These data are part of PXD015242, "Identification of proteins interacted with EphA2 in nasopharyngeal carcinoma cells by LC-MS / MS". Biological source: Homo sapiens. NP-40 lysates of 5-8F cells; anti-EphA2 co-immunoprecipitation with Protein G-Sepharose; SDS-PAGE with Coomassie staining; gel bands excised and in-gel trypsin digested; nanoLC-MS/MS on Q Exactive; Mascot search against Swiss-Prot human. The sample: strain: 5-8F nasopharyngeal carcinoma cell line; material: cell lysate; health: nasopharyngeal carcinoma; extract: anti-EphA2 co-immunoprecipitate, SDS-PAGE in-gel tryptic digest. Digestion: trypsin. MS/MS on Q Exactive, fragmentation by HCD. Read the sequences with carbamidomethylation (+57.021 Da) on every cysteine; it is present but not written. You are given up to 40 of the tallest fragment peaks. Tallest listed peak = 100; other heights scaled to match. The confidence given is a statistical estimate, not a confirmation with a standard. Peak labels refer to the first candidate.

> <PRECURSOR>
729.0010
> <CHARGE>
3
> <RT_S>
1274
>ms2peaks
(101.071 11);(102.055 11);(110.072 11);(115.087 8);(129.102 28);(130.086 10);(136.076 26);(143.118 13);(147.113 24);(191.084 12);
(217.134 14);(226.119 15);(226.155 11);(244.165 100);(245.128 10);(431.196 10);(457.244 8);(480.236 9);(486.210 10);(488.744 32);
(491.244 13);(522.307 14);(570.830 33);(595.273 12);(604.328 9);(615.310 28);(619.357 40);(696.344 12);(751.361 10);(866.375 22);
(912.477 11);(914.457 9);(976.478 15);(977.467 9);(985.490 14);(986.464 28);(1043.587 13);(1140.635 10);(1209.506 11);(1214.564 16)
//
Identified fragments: 147.113 is y1, 491.244 is y4, 604.328 is y5, 751.361 is y6, 976.478 is y8, 488.744 is y8++, 486.210 is b4, 866.375 is b8, 1209.506 is b11, 129.102 is y1-H2O, 130.086 is y1-NH3, 912.477 is y8-CH4SO, 480.236 is y8-NH3++, 595.273 is int(PPDAVD), 101.071 is imm Q, 102.055 is imm E, 110.072 is imm H, 136.076 is imm Y
Hits:
  YGQHPPDAVDEPQM(+15.99)LTNEK (confidence 0.90)
Formula: C93H141N25O34S; Monoisotopic mass: 2183.9793 Da; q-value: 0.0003; Species: Homo sapiens; Neutral mass: 2183.981 Da; Order not fixed by the main ion series: Y1-H4, P5-A8, V9-E11, P12-Q13, T16-E18